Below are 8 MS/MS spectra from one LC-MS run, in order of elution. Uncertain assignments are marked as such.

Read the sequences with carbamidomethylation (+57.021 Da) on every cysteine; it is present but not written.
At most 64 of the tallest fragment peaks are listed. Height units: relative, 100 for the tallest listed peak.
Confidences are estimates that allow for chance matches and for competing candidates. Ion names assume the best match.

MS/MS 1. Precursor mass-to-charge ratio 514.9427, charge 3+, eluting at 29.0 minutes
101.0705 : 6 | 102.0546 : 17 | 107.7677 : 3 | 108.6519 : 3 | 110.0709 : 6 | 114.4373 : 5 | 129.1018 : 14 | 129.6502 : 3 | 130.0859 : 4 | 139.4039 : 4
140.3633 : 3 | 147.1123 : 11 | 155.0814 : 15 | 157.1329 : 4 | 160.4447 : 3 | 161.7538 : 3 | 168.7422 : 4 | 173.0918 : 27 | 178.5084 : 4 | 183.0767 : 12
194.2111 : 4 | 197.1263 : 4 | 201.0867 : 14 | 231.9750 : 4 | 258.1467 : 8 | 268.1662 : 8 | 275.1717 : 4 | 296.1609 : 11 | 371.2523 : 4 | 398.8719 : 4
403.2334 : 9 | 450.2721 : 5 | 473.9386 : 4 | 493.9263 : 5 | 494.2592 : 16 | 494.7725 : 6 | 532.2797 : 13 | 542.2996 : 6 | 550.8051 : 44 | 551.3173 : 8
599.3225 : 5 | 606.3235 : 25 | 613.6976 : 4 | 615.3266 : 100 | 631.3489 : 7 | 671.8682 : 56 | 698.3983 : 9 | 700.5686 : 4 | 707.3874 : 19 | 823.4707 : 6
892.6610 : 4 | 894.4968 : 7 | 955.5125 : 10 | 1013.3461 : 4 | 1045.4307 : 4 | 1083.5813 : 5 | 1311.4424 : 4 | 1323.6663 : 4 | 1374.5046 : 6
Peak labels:
- 147.1123: y1+ +K
- 275.1717: y2+ +Q
- 403.2334: y3+ +Q
- 532.2797: y4+ +E
- 631.3489: y5+ +V
- 494.2592: y8++ +REA
- 550.8051: y9++ +L
- 615.3266: y10++ +E
- 671.8682: y11++ +I
- 707.3874: y12++ +A
- 201.0867: b2+ +EA
- 129.1018: y1-H2O+
- 130.0859: y1-NH3+
- 258.1467: y2-NH3+
- 1083.5813: y9-NH3+
- 542.2996: y9-NH3++
- 606.3235: y10-H2O++
- 183.0767: b2-H2O+
- 296.1609: b3-H2O+
- 102.0546: a1+
- 173.0918: a2+
- 101.0705: immonium Q
Peptide: EAIELREAVEQQK, probability 0.99
Observed mass: 1541.806 Da

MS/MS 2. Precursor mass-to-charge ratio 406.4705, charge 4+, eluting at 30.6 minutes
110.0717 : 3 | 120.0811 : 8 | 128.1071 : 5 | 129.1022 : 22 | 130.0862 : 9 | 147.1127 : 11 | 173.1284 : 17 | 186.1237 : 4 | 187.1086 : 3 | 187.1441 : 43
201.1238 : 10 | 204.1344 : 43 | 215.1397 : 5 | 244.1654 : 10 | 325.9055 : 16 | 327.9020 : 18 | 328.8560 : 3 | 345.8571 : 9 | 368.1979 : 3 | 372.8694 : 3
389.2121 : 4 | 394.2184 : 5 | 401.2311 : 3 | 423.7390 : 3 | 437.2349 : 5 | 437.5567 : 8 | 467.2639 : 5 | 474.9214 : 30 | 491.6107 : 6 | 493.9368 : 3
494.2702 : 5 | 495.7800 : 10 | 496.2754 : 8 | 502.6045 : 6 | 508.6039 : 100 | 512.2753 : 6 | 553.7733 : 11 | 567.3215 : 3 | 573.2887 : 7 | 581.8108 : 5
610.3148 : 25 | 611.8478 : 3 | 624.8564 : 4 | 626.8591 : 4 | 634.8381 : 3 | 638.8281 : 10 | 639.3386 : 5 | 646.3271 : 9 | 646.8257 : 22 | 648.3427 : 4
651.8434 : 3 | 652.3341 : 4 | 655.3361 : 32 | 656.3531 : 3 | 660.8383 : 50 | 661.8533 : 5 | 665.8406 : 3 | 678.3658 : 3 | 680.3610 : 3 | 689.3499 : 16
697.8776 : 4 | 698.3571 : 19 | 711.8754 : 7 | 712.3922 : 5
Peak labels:
- 147.1127: y1+ +K
- 204.1344: y2+ +G
- 495.7800: y8++
- 655.3361: y11++ +FGD
- 711.8754: y12++ +I
- 474.9214: y12+++
- 508.6039: y13+++ +T
- 201.1238: b2+ +VT
- 129.1022: y1-H2O+
- 130.0862: y1-NH3+
- 186.1237: y2-H2O+
- 187.1086: y2-NH3+
- 573.2887: y10-NH3++
- 646.3271: y11-H2O++
- 646.8257: y11-NH3++
- 173.1284: a2+
- 187.1441: internal-TI-CO
- 215.1397: internal-TI
- 120.0811: immonium F
Peptide: VTIFGDRRPVYDGK, probability 0.99
Observed mass: 1621.853 Da

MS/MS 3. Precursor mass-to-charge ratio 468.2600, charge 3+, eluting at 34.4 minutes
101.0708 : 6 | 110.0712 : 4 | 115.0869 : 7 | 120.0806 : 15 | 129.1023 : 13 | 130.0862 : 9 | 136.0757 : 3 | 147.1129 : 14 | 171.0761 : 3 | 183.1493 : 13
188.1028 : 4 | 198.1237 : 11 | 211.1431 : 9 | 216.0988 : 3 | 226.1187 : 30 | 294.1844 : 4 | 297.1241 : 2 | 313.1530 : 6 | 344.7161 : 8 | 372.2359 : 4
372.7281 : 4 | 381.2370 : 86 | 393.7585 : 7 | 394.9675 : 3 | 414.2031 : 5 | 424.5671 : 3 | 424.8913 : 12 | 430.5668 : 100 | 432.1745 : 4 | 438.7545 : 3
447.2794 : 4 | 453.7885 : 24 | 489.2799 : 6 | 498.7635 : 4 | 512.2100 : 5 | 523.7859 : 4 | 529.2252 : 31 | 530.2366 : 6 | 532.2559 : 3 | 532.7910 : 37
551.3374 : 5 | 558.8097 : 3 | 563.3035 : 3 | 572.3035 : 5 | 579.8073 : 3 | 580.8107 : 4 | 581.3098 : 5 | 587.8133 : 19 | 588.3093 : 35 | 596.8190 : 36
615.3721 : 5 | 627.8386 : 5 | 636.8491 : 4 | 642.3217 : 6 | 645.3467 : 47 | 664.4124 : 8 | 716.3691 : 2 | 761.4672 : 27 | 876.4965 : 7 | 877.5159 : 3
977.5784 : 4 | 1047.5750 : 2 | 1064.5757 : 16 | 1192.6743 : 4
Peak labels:
- 147.1129: y1+ +K
- 294.1844: y2+ +F
- 551.3374: y4+ +RT
- 664.4124: y5+ +L
- 761.4672: y6+ +P
- 381.2370: y6++
- 876.4965: y7+ +D
- 438.7545: y7++
- 489.2799: y8++ +T
- 1064.5757: y9+ +S
- 532.7910: y9++
- 596.8190: y10++ +Q
- 645.3467: y11++ +P
- 430.5668: y11+++
- 211.1431: b2+ +LP
- 129.1023: y1-H2O+
- 130.0862: y1-NH3+
- 372.2359: y6-H2O++
- 372.7281: y6-NH3++
- 523.7859: y9-H2O++
- 587.8133: y10-H2O++
- 588.3093: y10-NH3++
- 183.1493: a2+
- 188.1028: internal-QS-CO
- 198.1237: internal-PQ-CO
- 216.0988: internal-QS
- 226.1187: internal-PQ
- 313.1530: internal-PQS
- 432.1745: internal-QSTD
- 529.2252: internal-PQSTD
- 101.0708: immonium Q
- 120.0806: immonium F
Peptide: LPQSTDPLRTFK, probability 0.99
Observed mass: 1401.758 Da

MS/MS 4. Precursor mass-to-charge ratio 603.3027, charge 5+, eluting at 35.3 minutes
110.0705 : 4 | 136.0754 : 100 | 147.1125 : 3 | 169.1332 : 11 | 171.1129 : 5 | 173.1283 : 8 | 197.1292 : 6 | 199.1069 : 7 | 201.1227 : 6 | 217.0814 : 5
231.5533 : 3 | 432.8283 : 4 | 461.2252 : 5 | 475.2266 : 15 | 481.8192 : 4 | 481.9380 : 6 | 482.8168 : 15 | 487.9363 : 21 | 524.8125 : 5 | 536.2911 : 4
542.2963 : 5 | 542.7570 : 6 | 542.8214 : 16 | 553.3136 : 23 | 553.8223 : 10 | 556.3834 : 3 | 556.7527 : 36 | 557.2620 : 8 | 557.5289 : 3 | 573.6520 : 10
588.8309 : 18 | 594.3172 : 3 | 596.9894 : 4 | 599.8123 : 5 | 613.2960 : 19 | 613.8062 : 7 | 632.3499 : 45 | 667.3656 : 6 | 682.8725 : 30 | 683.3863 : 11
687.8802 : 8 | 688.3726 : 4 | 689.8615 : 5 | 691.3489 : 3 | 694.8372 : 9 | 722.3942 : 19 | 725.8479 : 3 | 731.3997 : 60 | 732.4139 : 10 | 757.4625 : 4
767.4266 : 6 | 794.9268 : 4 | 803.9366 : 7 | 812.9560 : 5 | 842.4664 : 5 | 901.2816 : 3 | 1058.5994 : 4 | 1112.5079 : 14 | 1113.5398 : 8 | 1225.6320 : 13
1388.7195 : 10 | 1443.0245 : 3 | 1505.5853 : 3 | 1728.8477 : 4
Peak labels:
- 147.1125: y1+ +K
- 524.8125: y9++
- 553.3136: y10++ +G
- 588.8309: y11++ +A
- 632.3499: y12++ +S
- 682.8725: y13++ +T
- 731.3997: y14++ +P
- 487.9363: y14+++
- 542.2963: y15+++ +Y
- 197.1292: b2+ +PV
- 475.2266: b9++
- 1112.5079: b10+ +Y
- 556.7527: b10++
- 613.2960: b11++ +I
- 694.8372: b12++ +Y
- 722.3942: y14-H2O++
- 803.9366: y15-H2O++
- 169.1332: a2+
- 171.1129: internal-PT-CO
- 199.1069: internal-PT
- 110.0705: immonium H
- 136.0754: immonium Y
Peptide: PVSAEDHNVYIYYPTSAGGGSQRLFRK, probability 0.90
Observed mass: 3011.477 Da

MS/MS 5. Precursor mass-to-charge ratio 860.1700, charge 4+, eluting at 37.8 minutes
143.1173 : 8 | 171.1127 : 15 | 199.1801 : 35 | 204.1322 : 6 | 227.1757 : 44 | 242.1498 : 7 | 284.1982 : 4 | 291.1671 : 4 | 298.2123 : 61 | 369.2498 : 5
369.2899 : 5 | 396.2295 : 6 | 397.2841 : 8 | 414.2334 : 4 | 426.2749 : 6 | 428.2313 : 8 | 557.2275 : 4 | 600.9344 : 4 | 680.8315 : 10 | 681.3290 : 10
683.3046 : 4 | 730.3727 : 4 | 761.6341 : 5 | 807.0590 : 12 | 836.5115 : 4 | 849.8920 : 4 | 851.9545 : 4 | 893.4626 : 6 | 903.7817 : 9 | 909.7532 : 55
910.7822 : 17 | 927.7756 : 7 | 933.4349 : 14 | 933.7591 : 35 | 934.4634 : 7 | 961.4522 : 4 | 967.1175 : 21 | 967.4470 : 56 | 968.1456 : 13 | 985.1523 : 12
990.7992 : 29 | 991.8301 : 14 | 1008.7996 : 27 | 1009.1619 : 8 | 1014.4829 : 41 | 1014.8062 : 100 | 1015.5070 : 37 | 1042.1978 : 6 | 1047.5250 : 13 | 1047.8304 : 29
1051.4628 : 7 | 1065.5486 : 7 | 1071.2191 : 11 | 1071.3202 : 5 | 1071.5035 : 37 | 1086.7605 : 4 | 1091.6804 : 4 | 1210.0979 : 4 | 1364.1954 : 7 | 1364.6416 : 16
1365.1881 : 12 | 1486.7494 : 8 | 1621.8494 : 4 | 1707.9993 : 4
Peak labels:
- 204.1322: y2+ +GK
- 291.1671: y3+ +S
- 428.2313: y4+ +H
- 909.7532: y24+++
- 933.4349: y25+++ +A
- 967.1175: y26+++ +T
- 990.7992: y27+++ +A
- 1014.4829: y28+++ +A
- 227.1757: b2+ +LL
- 298.2123: b3+ +A
- 397.2841: b4+ +V
- 199.1801: a2+
- 369.2899: a4+
- 242.1498: internal-AVA
- 284.1982: internal-LAV
- 967.4470: y26+++ 13C
Peptide: LLAVAATAPPDAPNREEVFDERAANFEN(deam)HSGK, probability 0.50 / LLAVAATAPPDAPNREEVFDERAAN(deam)FENHSGK, probability 0.25 / LLAVAATAPPDAPN(deam)REEVFDERAANFENHSGK, probability 0.10
The fragments leave the site open.
Observed mass: 3436.651 Da

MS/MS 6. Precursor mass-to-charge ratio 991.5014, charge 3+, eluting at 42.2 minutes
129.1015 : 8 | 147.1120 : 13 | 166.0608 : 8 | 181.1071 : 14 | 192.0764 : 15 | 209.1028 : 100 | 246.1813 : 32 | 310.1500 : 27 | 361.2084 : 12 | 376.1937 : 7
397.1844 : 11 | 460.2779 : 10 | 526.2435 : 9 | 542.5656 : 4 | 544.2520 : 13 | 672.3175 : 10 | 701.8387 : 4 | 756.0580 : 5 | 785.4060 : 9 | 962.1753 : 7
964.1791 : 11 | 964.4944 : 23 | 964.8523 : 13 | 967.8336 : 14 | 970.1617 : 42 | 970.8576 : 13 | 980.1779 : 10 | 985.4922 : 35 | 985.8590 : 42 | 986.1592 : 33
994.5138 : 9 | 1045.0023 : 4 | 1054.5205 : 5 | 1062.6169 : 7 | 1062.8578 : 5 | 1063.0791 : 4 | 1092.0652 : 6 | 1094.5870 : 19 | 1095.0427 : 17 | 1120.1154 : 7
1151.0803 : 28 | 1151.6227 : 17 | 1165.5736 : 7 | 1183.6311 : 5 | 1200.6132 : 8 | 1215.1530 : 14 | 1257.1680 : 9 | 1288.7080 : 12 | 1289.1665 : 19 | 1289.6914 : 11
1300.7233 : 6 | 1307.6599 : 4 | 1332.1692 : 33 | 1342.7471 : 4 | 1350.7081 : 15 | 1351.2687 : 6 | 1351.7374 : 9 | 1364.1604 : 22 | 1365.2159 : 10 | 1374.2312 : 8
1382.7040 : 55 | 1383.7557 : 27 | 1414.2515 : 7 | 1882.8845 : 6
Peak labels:
- 147.1120: y1+ +K
- 246.1813: y2+ +V
- 361.2084: y3+ +D
- 181.1071: y3++
- 460.2779: y4+ +V
- 1151.0803: y22++
- 1332.1692: y25++ +SFQ
- 1382.7040: y26++ +T
- 209.1028: b2+ +AH
- 310.1500: b3+ +T
- 397.1844: b4+ +S
- 544.2520: b5+ +F
- 672.3175: b6+ +Q
- 785.4060: b7+ +I
- 985.4922: b9+ +SL
- 1364.1604: b26++
- 129.1015: y1-H2O+
- 526.2435: b5-H2O+
- 1054.5205: b10-H2O+
- 970.1617: prec-CH4SO+++
Peptide: AHTSFQISLSVSYTGSRSASNM(ox)AIVDVK, probability 0.90
Observed mass: 2971.482 Da

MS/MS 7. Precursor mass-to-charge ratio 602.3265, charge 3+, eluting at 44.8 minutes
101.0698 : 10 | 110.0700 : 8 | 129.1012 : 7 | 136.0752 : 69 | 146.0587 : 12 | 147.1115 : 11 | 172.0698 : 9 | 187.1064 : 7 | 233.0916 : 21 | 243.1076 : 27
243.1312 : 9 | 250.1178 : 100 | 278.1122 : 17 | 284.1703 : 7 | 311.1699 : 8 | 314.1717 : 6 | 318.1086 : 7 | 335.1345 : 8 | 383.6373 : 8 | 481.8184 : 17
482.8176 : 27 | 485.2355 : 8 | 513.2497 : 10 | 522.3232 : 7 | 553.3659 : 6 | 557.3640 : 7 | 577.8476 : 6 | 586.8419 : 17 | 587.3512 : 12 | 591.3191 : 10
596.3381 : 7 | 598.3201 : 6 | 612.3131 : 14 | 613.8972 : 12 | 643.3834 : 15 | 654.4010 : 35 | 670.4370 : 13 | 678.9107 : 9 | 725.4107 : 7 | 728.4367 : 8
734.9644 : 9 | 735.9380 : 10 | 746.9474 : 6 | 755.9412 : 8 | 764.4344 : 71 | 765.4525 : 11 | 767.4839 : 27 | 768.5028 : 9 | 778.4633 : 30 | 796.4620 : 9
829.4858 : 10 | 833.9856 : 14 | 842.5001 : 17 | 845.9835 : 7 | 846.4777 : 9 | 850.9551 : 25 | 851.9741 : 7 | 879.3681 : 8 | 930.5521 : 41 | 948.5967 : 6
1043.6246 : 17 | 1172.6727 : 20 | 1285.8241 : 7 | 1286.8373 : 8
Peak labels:
- 147.1115: y1+ +K
- 284.1703: y2+ +H
- 553.3659: y4+ +LR
- 654.4010: y5+ +T
- 767.4839: y6+ +L
- 930.5521: y7+ +Y
- 1043.6246: y8+ +I
- 522.3232: y8++
- 1172.6727: y9+ +E
- 586.8419: y9++
- 643.3834: y10++ +L
- 678.9107: y11++ +A
- 735.9380: y12++ +N
- 764.4344: y13++ +G
- 845.9835: y14++ +Y
- 278.1122: b2+ +NY
- 335.1345: b3+ +G
- 129.1012: y1-H2O+
- 577.8476: y9-H2O++
- 318.1086: b3-NH3+
- 250.1178: a2+
- 172.0698: internal-GN
- 243.1076: internal-GNA
- 243.1312: internal-LE
- 314.1717: internal-ALE
- 110.0700: immonium H
- 136.0752: immonium Y
- 846.4777: y14++ 13C
Peptide: NYGNALEIYLTLRHK, probability 0.99
Observed mass: 1803.958 Da

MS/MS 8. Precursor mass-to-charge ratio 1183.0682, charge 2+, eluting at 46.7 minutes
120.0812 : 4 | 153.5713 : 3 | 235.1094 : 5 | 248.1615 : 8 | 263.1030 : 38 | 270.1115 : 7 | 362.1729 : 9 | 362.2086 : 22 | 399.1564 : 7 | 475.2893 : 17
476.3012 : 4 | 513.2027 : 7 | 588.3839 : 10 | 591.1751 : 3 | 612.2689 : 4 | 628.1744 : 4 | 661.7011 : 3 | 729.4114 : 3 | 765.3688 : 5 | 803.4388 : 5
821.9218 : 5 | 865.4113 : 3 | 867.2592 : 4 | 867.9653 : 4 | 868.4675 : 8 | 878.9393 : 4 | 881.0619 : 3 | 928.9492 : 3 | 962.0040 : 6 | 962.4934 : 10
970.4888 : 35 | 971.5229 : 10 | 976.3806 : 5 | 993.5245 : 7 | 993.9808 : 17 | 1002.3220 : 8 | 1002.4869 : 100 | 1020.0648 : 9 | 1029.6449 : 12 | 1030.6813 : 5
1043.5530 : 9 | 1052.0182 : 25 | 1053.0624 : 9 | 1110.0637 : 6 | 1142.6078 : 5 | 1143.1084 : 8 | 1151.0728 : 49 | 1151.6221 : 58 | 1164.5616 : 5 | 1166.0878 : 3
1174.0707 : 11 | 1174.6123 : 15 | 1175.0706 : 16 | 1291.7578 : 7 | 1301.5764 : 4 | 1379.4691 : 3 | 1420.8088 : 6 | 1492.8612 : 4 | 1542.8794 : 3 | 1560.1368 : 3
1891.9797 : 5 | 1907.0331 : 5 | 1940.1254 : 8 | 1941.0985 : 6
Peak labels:
- 248.1615: y2+ +TK
- 362.2086: y3+ +N
- 475.2893: y4+ +L
- 1029.6449: y9+
- 1052.0182: y19++
- 263.1030: b2+ +FD
- 362.1729: b3+ +V
- 1002.4869: b18++
- 993.9808: y18-NH3++
- 235.1094: a2+
- 1151.0728: prec-CH4SO++
- 1174.0707: prec-H2O++
- 270.1115: internal-PGD
- 120.0812: immonium F
Peptide: FDVPGDENAEM(ox)DARTILLNTK, probability 0.90
Observed mass: 2364.122 Da

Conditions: Source species: Homo sapiens. The protease here was trypsin. Acquired with HCD fragmentation.